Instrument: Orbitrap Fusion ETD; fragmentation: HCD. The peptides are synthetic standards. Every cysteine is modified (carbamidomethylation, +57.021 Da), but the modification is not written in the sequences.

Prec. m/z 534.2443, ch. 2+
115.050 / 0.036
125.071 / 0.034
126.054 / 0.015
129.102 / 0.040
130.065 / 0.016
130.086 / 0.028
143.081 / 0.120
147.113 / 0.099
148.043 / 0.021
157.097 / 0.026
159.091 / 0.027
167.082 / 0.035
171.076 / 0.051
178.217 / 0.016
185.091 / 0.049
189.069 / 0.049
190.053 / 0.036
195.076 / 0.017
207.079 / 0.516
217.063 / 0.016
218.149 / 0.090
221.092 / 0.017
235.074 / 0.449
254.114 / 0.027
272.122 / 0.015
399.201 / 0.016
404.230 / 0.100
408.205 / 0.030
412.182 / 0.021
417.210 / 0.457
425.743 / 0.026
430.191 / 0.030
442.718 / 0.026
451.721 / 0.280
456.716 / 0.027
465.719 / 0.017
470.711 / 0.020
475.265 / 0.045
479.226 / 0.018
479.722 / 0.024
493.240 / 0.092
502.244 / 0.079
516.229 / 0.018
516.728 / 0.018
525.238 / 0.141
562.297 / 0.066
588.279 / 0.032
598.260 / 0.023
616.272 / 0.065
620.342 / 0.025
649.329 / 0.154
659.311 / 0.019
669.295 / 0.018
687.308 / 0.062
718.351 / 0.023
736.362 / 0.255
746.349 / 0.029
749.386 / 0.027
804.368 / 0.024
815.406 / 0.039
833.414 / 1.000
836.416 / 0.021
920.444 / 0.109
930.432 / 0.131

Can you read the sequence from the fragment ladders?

The precursor has m/z 534.2443 and charge 2+, which gives a neutral mass of 1066.474 Da.

Beginning at water plus a proton (19.018), read the y ions from the C-terminus:
y1 147.113: +128.095 = K
y2 218.149: +71.036 = A
y3 404.230: +186.081 = W
y4 475.265: +71.035 = A
y5 562.297: +87.032 = S
y6 649.329: +87.032 = S
y7 736.362: +87.033 = S
y8 833.414: +97.052 = P
y9 920.444: +87.030 = S
Spacing between the final y ion and MH+: 147.04 = M(+15.99)

The peptide matched here is M[+15.9949]SPSSSAWAK; its mass is calculated as 1066.475 Da.

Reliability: confident
Annotation:
147.113	y1+
218.149	y2+
404.230	y3+
475.265	y4+
562.297	y5+
649.329	y6+
736.362	y7+
833.414	y8+
417.210	y8++
920.444	y9+
235.074	b2+
129.102	y1-H2O+
130.086	y1-NH3+
718.351	y7-H2O+
815.406	y8-H2O+
408.205	y8-H2O++
451.721	y9-H2O++
171.076	b2-CH4SO+
217.063	b2-H2O+
207.079	a2+
502.244	p-CH4SO++
525.238	p-H2O++
157.097	internal SP-CO
167.082	internal SP-H2O
185.091	internal SP
254.114	internal SPS-H2O
272.122	internal SPS
430.191	internal PSSSA
616.272	internal PSSSAW
159.091	imm. W